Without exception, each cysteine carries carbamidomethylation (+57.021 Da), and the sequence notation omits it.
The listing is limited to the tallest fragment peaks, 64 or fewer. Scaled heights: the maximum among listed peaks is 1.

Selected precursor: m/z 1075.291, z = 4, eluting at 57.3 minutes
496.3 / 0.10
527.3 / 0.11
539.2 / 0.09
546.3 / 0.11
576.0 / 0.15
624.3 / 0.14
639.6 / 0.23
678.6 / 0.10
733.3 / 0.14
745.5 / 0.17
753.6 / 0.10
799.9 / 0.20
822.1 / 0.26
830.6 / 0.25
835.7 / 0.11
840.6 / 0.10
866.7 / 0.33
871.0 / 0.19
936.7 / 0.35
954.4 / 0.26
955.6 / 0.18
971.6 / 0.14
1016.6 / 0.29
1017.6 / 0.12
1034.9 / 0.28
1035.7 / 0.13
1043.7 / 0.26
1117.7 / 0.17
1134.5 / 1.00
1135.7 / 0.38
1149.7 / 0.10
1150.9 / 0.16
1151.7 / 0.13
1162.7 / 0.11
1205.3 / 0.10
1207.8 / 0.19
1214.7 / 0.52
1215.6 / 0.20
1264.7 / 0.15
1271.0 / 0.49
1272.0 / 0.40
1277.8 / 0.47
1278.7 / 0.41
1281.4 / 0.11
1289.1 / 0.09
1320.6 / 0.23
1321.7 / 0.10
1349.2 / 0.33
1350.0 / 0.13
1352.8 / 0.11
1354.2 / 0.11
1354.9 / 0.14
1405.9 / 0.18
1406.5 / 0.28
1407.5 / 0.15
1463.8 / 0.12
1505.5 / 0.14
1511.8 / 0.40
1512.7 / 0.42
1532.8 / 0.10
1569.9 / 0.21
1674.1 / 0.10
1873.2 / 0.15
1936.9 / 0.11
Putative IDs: none found
Precursor neutral mass: 4297.135 Da

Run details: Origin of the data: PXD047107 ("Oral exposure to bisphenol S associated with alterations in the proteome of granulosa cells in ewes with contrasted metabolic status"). The sample material stems from Ovis aries. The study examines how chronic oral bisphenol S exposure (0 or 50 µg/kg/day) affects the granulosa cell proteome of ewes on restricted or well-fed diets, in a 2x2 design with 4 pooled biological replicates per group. Experimental condition: strain: Ile-de-France; material: granulosa cells from preovulatory follicles; fraction: gel band 2. Digestion of the proteins employed trypsin. The instrument in this experiment was LTQ Orbitrap Velos. Fragment tolerance: 0.5 m/z.